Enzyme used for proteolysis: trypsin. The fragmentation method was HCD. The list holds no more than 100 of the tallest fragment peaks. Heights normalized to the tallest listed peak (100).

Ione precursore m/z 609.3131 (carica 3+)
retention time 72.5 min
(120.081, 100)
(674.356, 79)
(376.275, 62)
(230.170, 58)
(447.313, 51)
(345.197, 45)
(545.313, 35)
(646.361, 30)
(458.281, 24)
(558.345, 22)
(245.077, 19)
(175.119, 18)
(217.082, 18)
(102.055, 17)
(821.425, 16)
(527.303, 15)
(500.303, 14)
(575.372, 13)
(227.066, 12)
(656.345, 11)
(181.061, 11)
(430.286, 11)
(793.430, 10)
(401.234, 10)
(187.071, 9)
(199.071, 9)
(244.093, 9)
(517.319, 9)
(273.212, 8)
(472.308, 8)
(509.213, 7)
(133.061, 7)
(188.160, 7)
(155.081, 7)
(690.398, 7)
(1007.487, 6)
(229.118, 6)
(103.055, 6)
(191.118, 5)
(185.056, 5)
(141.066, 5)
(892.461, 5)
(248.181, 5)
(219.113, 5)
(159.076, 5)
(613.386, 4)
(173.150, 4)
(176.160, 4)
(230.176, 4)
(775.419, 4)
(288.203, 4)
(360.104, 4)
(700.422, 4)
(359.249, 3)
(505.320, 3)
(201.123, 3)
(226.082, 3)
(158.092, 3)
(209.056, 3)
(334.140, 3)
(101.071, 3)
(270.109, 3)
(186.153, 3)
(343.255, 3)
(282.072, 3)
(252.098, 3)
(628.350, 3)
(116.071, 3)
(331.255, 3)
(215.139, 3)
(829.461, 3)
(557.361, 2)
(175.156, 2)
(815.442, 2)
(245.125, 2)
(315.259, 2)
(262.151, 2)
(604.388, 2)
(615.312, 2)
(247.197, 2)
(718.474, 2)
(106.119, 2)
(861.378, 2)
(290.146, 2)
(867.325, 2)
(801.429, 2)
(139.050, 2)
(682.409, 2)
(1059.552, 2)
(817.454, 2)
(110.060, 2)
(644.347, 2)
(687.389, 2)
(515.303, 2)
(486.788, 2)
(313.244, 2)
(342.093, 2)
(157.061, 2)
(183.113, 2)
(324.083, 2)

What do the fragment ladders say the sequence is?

For precursor m/z 609.3131 and charge 3+: neutral mass 1824.917 Da.

We read the y series from the C-terminus, starting from water plus a proton (19.018):
y1 376.275: +357.257 = K(+229.16)
y2 447.313: +71.038 = A
y3 575.372: +128.059 = Q
y4 690.398: +115.026 = D
Remaining mass between the last y ion and MH+: 1135.53 = a stretch that the mass alone does not identify

With a proton (1.007) as the starting point, the b ladder from the N-terminus reads:
b1 345.197: +344.190 = D with the terminal +229.16
b2 458.281: +113.084 = L/I
b3 545.313: +87.032 = S
b4 674.356: +129.043 = E
b5 821.425: +147.069 = F
b6 892.461: +71.036 = A
b7 1007.487: +115.026 = D

Given the precursor mass, the b ion at 1007.487 and the y ion at 690.398 break bonds that are 129.05 apart: E

Spectrum assigned to (tmt)-DLSEFADEDQAK(tmt) (calc. 1824.915 Da). The masses do not tell L from I, so that choice is not read from the ladders.

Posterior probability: 99%
Identified fragments: 376.275 y1 +K(tmt); 447.313 y2 +A; 575.372 y3 +Q; 690.398 y4 +D; 345.197 b1 +(tmt)-D; 458.281 b2 +L; 545.313 b3 +S; 674.356 b4 +E; 821.425 b5 +F; 892.461 b6 +A; 1007.487 b7 +D; 359.249 y1-NH3; 557.361 y3-H2O; 558.345 y3-NH3; 801.429 y5-H2O; 527.303 b3-H2O; 656.345 b4-H2O; 430.286 a2; 517.319 a3; 646.361 a4; 793.430 a5; 159.076 int(AD-CO); 183.113 int(LS-H2O); 187.071 int(AD); 191.118 int(FA-CO); 199.071 int(SE-H2O); 201.123 int(LS); 217.082 int(SE); 219.113 int(FA); 227.066 int(DE-H2O); 244.093 int(DQ); 245.077 int(DE); 334.140 int(FAD); 342.093 int(DED-H2O); 360.104 int(DED); 101.071 imm. Q; 102.055 imm. E; 120.081 imm. F; 230.170 intact tag